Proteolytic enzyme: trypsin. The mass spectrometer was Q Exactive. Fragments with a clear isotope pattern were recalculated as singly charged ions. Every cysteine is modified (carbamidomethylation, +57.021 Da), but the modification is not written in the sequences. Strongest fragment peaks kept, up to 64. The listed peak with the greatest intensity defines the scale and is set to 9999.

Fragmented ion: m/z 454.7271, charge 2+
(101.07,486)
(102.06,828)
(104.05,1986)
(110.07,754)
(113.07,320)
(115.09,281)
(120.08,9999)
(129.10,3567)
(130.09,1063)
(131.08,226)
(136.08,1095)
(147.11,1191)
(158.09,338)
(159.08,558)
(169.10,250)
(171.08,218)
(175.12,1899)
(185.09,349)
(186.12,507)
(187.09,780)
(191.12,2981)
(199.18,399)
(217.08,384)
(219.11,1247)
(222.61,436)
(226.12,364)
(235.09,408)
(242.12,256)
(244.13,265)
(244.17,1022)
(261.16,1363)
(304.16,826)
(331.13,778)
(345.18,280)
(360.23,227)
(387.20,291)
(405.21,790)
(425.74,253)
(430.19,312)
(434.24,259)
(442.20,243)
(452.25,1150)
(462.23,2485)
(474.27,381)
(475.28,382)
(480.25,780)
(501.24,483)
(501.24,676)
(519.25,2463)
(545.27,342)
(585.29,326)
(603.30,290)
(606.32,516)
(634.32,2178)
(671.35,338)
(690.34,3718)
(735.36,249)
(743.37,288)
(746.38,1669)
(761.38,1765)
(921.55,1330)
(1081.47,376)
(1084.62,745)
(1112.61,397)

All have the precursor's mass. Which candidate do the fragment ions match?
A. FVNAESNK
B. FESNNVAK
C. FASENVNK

Select C (FASENVNK).

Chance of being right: 99%
Ion assignments:
102.06  E immonium
120.08  F immonium
129.10  y1-H2O
130.09  y1-NH3
147.11  y1
191.12  a2
219.11  b2
244.13  y2-NH3
261.16  y2
331.13  int. SEN
360.23  y3
430.19  int. SENV
474.27  y4
603.30  y5
690.34  y6
743.37  y7-H2O
761.38  y7